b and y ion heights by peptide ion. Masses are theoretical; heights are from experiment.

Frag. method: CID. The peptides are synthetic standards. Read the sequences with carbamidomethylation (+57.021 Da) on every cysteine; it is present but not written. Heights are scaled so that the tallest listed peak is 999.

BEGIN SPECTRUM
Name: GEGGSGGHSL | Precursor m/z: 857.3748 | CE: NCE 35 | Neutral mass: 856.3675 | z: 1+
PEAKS
356.193: 120 y_3
413.214: 40 y_4
470.236: 90 y_5
557.268: 80 y_6
614.289: 120 y_7
639.248: 999 b_8
671.311: 739 y_8
726.280: 879 b_9
800.353: 50 y_9
END SPECTRUM

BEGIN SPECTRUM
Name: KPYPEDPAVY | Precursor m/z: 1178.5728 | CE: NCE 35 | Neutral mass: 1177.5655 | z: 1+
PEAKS
389.218: 50 b_3
449.239: 40 y_4
486.271: 20 b_4
615.314: 50 b_5
730.341: 999 b_6
790.362: 210 y_7
898.430: 50 b_8
953.425: 170 y_8
997.499: 420 b_9
1050.478: 50 y_9
END SPECTRUM

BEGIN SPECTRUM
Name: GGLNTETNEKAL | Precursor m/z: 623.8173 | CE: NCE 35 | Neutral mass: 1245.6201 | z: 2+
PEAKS
203.139: 52 y_2
228.134: 42 b_3
331.234: 146 y_3
342.177: 104 b_4
443.225: 73 b_5
453.232: 21 y_8++
460.277: 114 y_4
510.254: 62 y_9++
522.751: 73 b_10++
558.270: 999 b_11++
566.796: 73 y_10++
572.267: 104 b_6
574.320: 239 y_5
595.307: 177 y_11++
673.315: 42 b_7
675.367: 333 y_6
787.358: 73 b_8
804.410: 291 y_7
905.457: 177 y_8
916.401: 166 b_9
1019.500: 52 y_9
1044.496: 260 b_10
1115.533: 52 b_11
END SPECTRUM

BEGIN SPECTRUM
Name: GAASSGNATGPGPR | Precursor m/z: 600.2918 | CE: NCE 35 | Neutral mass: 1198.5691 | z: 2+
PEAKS
200.103: 40 b_3
272.172: 40 y_2
287.135: 80 b_4
328.180: 10 y_7++
329.193: 30 y_3
374.167: 80 b_5
413.712: 60 y_9++
426.246: 350 y_4
431.188: 40 b_6
457.228: 30 y_10++
483.267: 999 y_5
500.744: 420 y_11++
536.263: 380 y_12++
545.231: 50 b_7
571.781: 20 y_13++
584.315: 739 y_6
616.269: 110 b_8
655.352: 300 y_7
717.316: 270 b_9
769.395: 240 y_8
774.338: 130 b_10
826.417: 569 y_9
871.390: 10 b_11
913.449: 450 y_10
928.412: 40 b_12
1000.481: 150 y_11
1071.518: 20 y_12
END SPECTRUM

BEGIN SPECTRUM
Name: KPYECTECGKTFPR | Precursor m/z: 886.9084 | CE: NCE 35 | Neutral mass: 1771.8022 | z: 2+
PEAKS
272.172: 40 y_2
389.218: 20 b_3
419.240: 170 y_3
454.695: 10 b_7++
518.261: 30 b_4
520.288: 140 y_4
627.268: 30 b_10++
628.282: 30 y_10++
648.383: 40 y_5
678.292: 40 b_5
692.803: 50 y_11++
705.404: 100 y_6
774.334: 300 y_12++
779.339: 140 b_6
799.853: 10 b_13++
822.861: 999 y_13++
865.435: 270 y_7
908.382: 60 b_7
994.477: 90 y_8
1068.412: 30 b_8
1095.525: 130 y_9
1125.434: 40 b_9
1253.529: 60 b_10
1255.556: 230 y_10
1384.598: 340 y_11
1501.645: 60 b_12
1547.662: 100 y_12
1644.714: 50 y_13
END SPECTRUM